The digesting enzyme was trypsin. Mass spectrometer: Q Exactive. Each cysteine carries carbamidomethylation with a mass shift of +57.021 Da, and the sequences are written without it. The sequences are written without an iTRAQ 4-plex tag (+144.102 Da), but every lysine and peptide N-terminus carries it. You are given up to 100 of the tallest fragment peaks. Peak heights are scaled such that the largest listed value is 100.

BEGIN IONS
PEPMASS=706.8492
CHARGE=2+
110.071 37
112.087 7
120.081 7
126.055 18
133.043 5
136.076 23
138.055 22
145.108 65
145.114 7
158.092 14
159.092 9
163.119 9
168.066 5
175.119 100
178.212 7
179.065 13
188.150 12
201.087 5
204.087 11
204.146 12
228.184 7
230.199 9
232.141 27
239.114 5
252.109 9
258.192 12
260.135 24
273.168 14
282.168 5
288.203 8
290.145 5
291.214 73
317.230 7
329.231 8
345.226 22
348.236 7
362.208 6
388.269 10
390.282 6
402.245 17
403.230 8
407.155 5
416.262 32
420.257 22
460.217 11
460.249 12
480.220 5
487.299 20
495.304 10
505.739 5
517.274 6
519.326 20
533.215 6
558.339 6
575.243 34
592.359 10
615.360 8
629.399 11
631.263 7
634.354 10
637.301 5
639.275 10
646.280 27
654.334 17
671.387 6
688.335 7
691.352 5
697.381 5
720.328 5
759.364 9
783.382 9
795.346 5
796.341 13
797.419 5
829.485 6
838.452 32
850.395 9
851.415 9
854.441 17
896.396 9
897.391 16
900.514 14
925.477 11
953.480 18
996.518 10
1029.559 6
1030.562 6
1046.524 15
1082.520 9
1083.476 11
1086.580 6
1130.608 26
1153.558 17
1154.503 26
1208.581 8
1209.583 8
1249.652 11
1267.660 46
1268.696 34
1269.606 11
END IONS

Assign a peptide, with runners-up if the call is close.
DAEDALHNLDR (confidence 0.99)

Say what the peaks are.
y1+ (175.119), intact tag (145.108), immonium H (110.071), b4+ (575.243), y7+ (838.452), a1+ (232.141), b5+ (646.280), b1+ (260.135), y8+ (953.480), y5+ (654.334), y10+ (1153.558), y1-NH3+ (158.092), b3+ (460.217), y9+ (1082.520), b6+ (759.364), y3+ (403.230), immonium R-NH3 (112.087), y4+ (517.274), int(HNLD) (480.220), b8++ (505.739), y2+ (290.145), y5-NH3+ (637.301)

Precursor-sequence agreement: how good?
The theoretical m/z is 706.8480, which gives an error of +1.8 ppm.